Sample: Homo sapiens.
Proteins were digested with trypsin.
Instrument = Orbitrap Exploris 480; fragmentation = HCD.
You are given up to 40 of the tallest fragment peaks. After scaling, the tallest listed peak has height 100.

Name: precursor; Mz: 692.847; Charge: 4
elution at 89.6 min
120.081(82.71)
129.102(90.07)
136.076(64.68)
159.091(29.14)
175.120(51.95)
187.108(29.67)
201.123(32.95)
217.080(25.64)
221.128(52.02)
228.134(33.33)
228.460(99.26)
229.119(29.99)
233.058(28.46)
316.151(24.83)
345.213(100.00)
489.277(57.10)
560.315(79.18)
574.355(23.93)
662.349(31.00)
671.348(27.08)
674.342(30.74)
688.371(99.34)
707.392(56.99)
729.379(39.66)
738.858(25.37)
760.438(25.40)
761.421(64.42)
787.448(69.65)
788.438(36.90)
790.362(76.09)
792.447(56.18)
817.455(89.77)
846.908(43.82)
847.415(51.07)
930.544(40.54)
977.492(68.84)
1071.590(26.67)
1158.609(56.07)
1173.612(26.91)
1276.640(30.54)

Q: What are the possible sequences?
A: TFKDLGVTDVLCEACDQLGWTKPTK
ID confidence: 0.99

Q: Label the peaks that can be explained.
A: 345.21 y3, 129.10 y1-18, 817.46 y7, 120.08 immonium F, 790.36 y14(2+), 977.49 b9, 761.42 b7, 221.13 a2, 847.42 y15(2+) 13C, 846.91 y15(2+), 930.54 y8, 201.12 int. VT, 662.35 b6, 674.34 y12(2+), 1276.64 y11, 229.12 int. DL, 159.09 immonium W, 233.06 int. CE, 1173.61 y10, 217.08 int. TD, 760.44 y6, 738.86 y13(2+), 316.15 int. VTD, 574.36 y5

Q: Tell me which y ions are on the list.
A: y3, y5, y6, y7, y8, y10, y11, y12, y13, y14 and y15.

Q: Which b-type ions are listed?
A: b6, b7 and b9.

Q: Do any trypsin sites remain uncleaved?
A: 1 missed, following K3.

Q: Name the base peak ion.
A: For m/z 345.213, the assignment is y3: the last 3 residues (PTK), charge 1+.